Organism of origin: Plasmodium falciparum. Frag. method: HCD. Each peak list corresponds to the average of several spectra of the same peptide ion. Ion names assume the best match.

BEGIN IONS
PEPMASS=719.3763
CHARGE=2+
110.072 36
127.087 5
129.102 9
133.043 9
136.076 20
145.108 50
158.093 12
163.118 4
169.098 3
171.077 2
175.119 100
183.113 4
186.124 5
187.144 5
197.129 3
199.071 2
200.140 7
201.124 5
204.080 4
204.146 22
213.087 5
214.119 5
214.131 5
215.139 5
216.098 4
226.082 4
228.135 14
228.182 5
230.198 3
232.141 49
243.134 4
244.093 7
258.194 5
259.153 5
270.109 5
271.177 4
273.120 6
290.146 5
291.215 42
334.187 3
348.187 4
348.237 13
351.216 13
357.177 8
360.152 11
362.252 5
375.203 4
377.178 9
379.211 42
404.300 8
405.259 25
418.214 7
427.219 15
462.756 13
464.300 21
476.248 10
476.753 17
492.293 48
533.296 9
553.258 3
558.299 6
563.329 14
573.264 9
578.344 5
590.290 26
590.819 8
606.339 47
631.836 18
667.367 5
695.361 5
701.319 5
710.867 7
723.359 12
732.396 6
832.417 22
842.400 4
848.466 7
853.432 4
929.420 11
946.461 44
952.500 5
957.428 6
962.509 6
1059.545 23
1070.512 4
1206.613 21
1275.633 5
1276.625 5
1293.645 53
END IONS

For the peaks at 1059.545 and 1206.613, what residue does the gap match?
The residue mass of phenylalanine (F) is 147.068, which matches the gap of 147.068.

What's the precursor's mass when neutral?
1436.738 Da, obtained as 2 × (m/z − 1.00728).

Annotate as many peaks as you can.
175.119 is y1; 290.146 is y2; 377.178 is y3; 476.248 is y4; 590.290 is y5; 832.417 is y7; 946.461 is y8; 1059.545 is y9; 1206.613 is y10; 232.141 is b1; 379.211 is b2; 492.293 is b3; 606.339 is b4; 848.466 is b6; 962.509 is b7; 158.093 is y1-NH3; 273.120 is y2-NH3; 360.152 is y3-NH3; 573.264 is y5-NH3; 701.319 is y6-H2O; 204.146 is a1; 351.216 is a2; 464.300 is a3; 578.344 is a4; 710.867 is p-NH3 2+; 186.124 is internal NV-CO; 200.140 is internal LN-CO; 214.119 is internal NV; 215.139 is internal IE-CO; 216.098 is internal EN-CO; 226.082 is internal EN-H2O; 228.135 is internal LN; 243.134 is internal IE; 244.093 is internal EN; 357.177 is internal NIE; 375.203 is internal FLN; 145.108 is intact tag

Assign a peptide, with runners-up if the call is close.
(itraq4)-SFLNIENVSDR
Assignment confidence: confident